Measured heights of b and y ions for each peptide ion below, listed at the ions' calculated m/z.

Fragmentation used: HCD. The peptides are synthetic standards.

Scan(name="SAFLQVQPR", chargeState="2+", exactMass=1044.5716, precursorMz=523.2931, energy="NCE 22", peak_list=[(159.076, 17, "b2"), (175.119, 2, "y1"), (272.172, 55, "y2"), (306.145, 78, "b3"), (314.182, 6, "y5 2+"), (370.724, 14, "y6 2+"), (400.230, 47, "y3"), (419.229, 31, "b4"), (444.259, 100, "y7 2+"), (479.777, 4, "y8 2+"), (499.299, 69, "y4"), (547.287, 17, "b5"), (627.357, 93, "y5"), (646.356, 16, "b6"), (740.441, 46, "y6"), (774.414, 10, "b7"), (887.510, 16, "y7")])

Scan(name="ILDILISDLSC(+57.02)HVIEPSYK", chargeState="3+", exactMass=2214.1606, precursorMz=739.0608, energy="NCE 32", peak_list=[(147.113, 15, "y1"), (227.175, 38, "b2"), (310.176, 17, "y2"), (342.202, 100, "b3"), (397.208, 4, "y3"), (455.286, 25, "b4"), (486.761, 4, "y8 2+"), (494.261, 62, "y4"), (566.776, 3, "y9 2+"), (568.370, 8, "b5"), (610.292, 5, "y10 2+"), (623.304, 17, "y5"), (666.834, 11, "y11 2+"), (724.348, 11, "y12 2+"), (736.388, 14, "y6"), (767.864, 41, "y13 2+"), (824.406, 48, "y14 2+"), (835.456, 13, "y7"), (880.948, 36, "y15 2+"), (937.490, 10, "y16 2+"), (972.515, 11, "y8"), (995.004, 24, "y17 2+"), (1051.546, 6, "y18 2+"), (1132.546, 8, "y9"), (1219.578, 14, "y10"), (1332.662, 8, "y11"), (1380.719, 2, "b12"), (1447.689, 3, "y12"), (1534.721, 21, "y13"), (1647.805, 5, "y14")])

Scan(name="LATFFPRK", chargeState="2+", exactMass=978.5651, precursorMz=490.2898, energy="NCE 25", peak_list=[(147.113, 3, "y1"), (185.128, 38, "b2"), (274.171, 1, "y4 2+"), (286.176, 16, "b3"), (303.214, 1, "y2"), (347.705, 4, "y5 2+"), (398.229, 100, "y6 2+"), (400.267, 23, "y3"), (417.237, 2, "b7 2+"), (433.245, 2, "b4"), (433.748, 43, "y7 2+"), (547.335, 39, "y4"), (580.313, 1, "b5"), (694.404, 36, "y5"), (795.451, 60, "y6"), (833.467, 2, "b7"), (866.488, 13, "y7")])

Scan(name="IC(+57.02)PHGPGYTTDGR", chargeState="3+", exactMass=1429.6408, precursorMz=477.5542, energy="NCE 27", peak_list=[(224.611, 3, "y4 2+"), (232.140, 49, "y2"), (254.620, 2, "b4 2+"), (274.122, 38, "b2"), (275.135, 7, "y5 2+"), (283.131, 2, "b5 2+"), (347.167, 17, "y3"), (433.704, 9, "y8 2+"), (441.700, 1, "b8 2+"), (448.215, 35, "y4"), (462.215, 6, "y9 2+"), (492.224, 1, "b9 2+"), (508.234, 4, "b4"), (530.744, 100, "y10 2+"), (549.263, 37, "y5"), (565.255, 6, "b5"), (579.270, 98, "y11 2+"), (600.261, 1, "b11 2+"), (659.286, 45, "y12 2+"), (712.326, 6, "y6"), (719.329, 5, "b7"), (866.400, 14, "y8"), (882.393, 8, "b8"), (923.422, 34, "y9"), (1060.481, 3, "y10")])

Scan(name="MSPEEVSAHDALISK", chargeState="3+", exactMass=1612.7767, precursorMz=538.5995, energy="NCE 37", peak_list=[(147.113, 100, "y1"), (219.080, 44, "b2"), (234.145, 97, "y2"), (347.229, 25, "y3"), (392.222, 22, "y7 2+"), (460.313, 9, "y4"), (471.256, 25, "y9 2+"), (520.790, 16, "y10 2+"), (531.350, 22, "y5"), (585.312, 25, "y11 2+"), (646.377, 38, "y6"), (649.833, 38, "y12 2+"), (698.359, 16, "y13 2+"), (783.436, 41, "y7"), (854.473, 28, "y8"), (941.505, 59, "y9"), (1040.573, 25, "y10"), (1169.616, 12, "y11"), (1298.659, 16, "y12")])

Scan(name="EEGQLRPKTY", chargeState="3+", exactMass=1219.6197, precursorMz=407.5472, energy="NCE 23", peak_list=[(182.081, 4, "y1"), (283.129, 3, "y2"), (332.692, 9, "y5 2+"), (389.235, 44, "y6 2+"), (453.264, 8, "y7 2+"), (481.775, 100, "y8 2+"), (508.277, 11, "y4"), (520.280, 2, "b9 2+"), (546.296, 9, "y9 2+"), (777.462, 1, "y6")])

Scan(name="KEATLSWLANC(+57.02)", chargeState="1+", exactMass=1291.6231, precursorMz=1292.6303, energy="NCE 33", peak_list=[(179.048, 54, "y1"), (258.145, 53, "b2"), (293.091, 81, "y2"), (329.182, 53, "b3"), (364.129, 46, "y3"), (430.230, 41, "b4"), (477.213, 28, "y4"), (543.314, 100, "b5"), (630.346, 79, "b6"), (663.292, 19, "y5"), (816.425, 72, "b7"), (929.509, 68, "b8"), (1000.546, 21, "b9")])

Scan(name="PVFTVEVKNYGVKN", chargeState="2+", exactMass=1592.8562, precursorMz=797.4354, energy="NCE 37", peak_list=[(133.061, 9, "y1"), (197.128, 100, "b2"), (261.156, 47, "y2"), (344.197, 22, "b3"), (417.246, 10, "y4"), (445.245, 16, "b4"), (544.313, 5, "b5"), (580.309, 10, "y5"), (673.356, 12, "b6"), (694.352, 14, "y6"), (772.424, 6, "b7"), (822.447, 11, "y7"), (921.515, 7, "y8"), (1050.558, 13, "y9"), (1149.626, 6, "y10")])